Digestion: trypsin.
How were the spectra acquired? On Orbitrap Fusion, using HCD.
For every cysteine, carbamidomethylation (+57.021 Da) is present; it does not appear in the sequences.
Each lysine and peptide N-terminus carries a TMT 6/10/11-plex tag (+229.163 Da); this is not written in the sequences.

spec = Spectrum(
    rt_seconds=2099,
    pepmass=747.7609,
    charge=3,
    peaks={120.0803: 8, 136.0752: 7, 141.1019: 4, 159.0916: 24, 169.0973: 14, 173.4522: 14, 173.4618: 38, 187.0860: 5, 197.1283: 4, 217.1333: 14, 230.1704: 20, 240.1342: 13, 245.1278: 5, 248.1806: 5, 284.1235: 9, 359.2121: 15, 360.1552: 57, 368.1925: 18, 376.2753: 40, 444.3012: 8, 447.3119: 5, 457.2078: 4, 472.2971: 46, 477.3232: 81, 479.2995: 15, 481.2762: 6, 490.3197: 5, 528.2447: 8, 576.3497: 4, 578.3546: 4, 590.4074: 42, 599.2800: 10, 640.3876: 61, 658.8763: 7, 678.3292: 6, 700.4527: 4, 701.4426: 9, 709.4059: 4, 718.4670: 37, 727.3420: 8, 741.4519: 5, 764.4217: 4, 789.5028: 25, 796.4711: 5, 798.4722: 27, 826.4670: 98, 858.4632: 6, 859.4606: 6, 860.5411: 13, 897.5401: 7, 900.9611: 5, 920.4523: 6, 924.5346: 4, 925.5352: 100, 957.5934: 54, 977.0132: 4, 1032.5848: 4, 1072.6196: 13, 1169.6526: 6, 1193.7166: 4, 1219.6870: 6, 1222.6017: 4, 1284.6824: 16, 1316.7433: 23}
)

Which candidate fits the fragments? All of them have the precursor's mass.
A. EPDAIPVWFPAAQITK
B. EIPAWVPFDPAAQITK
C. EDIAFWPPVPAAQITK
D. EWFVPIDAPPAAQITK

Answer: B (EIPAWVPFDPAAQITK).

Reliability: 99%
Marked peaks: 925.5352 is b6+, 826.4670 is b5+, 477.3232 is y2+, 640.3876 is b4+, 360.1552 is int(PFD), 957.5934 is y7+, 472.2971 is b2+, 590.4074 is y3+, 376.2753 is y1+, 718.4670 is y4+, 798.4722 is a5+, 789.5028 is y5+, 159.0916 is immonium W, 1316.7433 is y10+, 230.1704 is whole tag, 368.1925 is int(PAAQ), 1284.6824 is b9+, 479.2995 is y7++, 359.2121 is b1+, 217.1333 is int(PF-CO), 169.0973 is int(PA), 240.1342 is int(PAA), 1072.6196 is y8+, 860.5411 is y6+, 599.2800 is int(PFDPAA), 701.4426 is y4-NH3+, 284.1235 is int(DPA), 528.2447 is int(PFDPA), 120.0803 is immonium F, 444.3012 is a2+, 897.5401 is a6+, 658.8763 is y10++, 1219.6870 is y9+, 1169.6526 is b8+, 481.2762 is int(PAAQI), 245.1278 is int(PF), 141.1019 is int(PA-CO), 197.1283 is int(VP), 700.4527 is y4-H2O+, 457.2078 is int(PFDP)